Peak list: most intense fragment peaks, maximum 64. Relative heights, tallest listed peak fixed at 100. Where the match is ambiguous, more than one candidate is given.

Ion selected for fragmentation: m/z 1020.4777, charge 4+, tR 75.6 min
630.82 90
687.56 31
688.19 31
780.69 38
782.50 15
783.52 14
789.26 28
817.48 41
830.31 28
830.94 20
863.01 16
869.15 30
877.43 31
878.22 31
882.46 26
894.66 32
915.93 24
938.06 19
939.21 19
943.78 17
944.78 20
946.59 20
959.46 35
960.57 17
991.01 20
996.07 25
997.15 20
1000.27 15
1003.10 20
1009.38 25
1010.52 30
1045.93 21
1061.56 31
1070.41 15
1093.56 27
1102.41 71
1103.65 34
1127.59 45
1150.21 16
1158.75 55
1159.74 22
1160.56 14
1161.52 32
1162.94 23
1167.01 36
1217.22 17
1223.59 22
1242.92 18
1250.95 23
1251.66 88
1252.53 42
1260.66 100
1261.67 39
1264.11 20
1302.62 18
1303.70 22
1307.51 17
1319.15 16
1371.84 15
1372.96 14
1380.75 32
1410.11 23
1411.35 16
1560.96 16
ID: EQDGFTGKEEVVEQGELNATEEVWIPGEGHPESPEPK via the M+1 peak
How sure: 50%
Other possibilities: EQDGFTGKEEVVEQGELN(deam)ATEEVWIPGEGHPESPEPK (confidence 15%); EQDGFTGKEEVVEQ(deam)GELNATEEVWIPGEGHPESPEPK (confidence 10%); EQ(deam)DGFTGKEEVVEQGELNATEEVWIPGEGHPESPEPK (confidence 5%)
Precursor neutral mass: 4077.882 Da (M+1 peak)
Peak annotations (first sequence):
1260.66 y12
630.82 y12^2+
1251.66 y23^2+
1102.41 y20^2+
1158.75 y21^2+
817.48 b15^2+
1261.67 y12 isotope
894.66 y16^2+
687.56 y13^2+
877.43 y24^3+
1009.38 y18^2+
1410.11 b25^2+
1302.62 b12-NH3
1217.22 y33^3+

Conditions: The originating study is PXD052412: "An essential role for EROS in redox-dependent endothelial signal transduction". The sample is from Homo sapiens. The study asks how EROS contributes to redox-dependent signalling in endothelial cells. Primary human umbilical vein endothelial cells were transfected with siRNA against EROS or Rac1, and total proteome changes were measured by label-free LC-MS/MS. Conditions of this sample: strain: HUVEC; material: cells. Enzymatic digestion was performed using trypsin. MS instrument: LTQ Orbitrap Elite | fragmentation: CID. Fragment tolerance: 0.5 m/z.